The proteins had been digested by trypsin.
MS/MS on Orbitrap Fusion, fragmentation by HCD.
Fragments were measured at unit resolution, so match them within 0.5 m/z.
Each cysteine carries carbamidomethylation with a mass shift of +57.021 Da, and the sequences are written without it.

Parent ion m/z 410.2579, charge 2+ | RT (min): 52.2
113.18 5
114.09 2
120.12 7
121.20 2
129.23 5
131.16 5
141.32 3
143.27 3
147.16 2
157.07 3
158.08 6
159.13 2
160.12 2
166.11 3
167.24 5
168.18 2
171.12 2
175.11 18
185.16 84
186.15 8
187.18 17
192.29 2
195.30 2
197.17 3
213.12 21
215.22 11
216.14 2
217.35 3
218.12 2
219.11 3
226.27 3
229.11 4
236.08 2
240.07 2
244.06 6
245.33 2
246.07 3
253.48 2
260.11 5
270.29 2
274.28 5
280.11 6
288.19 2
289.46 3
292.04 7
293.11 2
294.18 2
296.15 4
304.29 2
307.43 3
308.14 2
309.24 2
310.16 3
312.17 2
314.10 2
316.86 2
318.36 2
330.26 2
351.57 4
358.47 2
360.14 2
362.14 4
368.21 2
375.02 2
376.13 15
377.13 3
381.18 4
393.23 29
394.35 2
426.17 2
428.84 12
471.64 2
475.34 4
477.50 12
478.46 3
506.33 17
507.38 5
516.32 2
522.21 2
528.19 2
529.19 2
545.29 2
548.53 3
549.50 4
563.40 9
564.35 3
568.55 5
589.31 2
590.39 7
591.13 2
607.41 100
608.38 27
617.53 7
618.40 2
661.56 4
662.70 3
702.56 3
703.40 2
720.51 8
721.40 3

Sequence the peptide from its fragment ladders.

The 2+ precursor at m/z 410.2579 corresponds to a neutral mass of 818.501 Da.

y-ion ladder, read starting at the C-terminus, from H2O plus a proton (19.018):
y1 175.11: +156.09 = R
y2 246.07: +70.96 = A
y3 393.23: +147.16 = F
y4 506.33: +113.10 = L/I
y5 607.41: +101.08 = T
y6 720.51: +113.10 = L/I
The last y ion falls 99.00 short of MH+, which corresponds to V

The peptide comes out as VITIFAR, calculated mass 818.501 Da. The mass differences alone cannot distinguish L from I.

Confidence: very strong
Identified fragments: y1 175.11 | y2 246.07 | y3 393.23 | y4 506.33 | y5 607.41 | y6 720.51 | b2 213.12 | y1-NH3 158.08 | y2-NH3 229.11 | y3-NH3 376.13 | y5-NH3 590.39 | a2 185.16 | imm(F) 120.12 | y3-NH3 M+1 377.13 | y3 M+1 394.35 | y4 M+1 507.38 | y5 M+1 608.38 | y6 M+1 721.40